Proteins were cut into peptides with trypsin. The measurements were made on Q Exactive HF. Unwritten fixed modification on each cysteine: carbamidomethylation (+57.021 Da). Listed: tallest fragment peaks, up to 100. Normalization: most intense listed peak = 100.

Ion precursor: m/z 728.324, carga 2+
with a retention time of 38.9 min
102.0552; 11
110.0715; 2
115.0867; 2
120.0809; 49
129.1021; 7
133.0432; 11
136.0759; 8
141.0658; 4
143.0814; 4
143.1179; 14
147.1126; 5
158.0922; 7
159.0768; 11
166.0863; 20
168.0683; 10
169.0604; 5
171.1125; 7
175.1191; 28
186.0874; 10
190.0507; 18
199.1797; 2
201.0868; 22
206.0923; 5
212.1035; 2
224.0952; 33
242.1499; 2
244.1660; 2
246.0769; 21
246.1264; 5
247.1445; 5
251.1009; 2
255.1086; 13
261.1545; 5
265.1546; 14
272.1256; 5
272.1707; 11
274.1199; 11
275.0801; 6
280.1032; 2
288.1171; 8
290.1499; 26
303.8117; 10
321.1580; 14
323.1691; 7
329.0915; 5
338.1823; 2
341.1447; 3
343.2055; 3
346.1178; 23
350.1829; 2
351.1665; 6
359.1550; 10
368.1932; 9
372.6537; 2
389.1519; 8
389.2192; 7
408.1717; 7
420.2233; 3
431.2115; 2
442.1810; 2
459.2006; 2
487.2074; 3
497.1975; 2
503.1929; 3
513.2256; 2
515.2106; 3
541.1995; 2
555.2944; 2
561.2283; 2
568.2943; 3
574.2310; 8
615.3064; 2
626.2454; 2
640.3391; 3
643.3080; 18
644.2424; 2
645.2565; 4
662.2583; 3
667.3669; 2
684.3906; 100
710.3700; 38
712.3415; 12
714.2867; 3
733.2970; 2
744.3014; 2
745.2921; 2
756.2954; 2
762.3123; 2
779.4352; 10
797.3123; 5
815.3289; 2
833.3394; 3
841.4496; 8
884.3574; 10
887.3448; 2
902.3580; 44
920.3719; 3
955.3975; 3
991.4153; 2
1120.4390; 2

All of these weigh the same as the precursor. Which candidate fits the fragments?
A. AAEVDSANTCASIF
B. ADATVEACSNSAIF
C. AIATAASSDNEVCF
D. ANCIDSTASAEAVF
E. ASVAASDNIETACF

The answer is ANCIDSTASAEAVF, option D.

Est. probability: 0.99
Fragment assignments:
  166.0863 y1
  265.1546 y2
  186.0874 b2
  346.1178 b3
  459.2006 b4
  574.2310 b5
  762.3123 b7
  833.3394 b8
  920.3719 b9
  991.4153 b10
  1120.4390 b11
  247.1445 y2-18
  169.0604 b2-17
  329.0915 b3-17
  442.1810 b4-17
  644.2424 b6-17
  744.3014 b7-18
  745.2921 b7-17
  815.3289 b8-18
  902.3580 b9-18
  158.0922 a2
  272.1256 int(AEA)
  288.1171 int(SAE)
  359.1550 int(ASAE)
  389.1519 int(CID)
  503.1929 int(NCID)
  102.0552 imm. E
  120.0809 imm. F
  133.0432 imm. C(cam)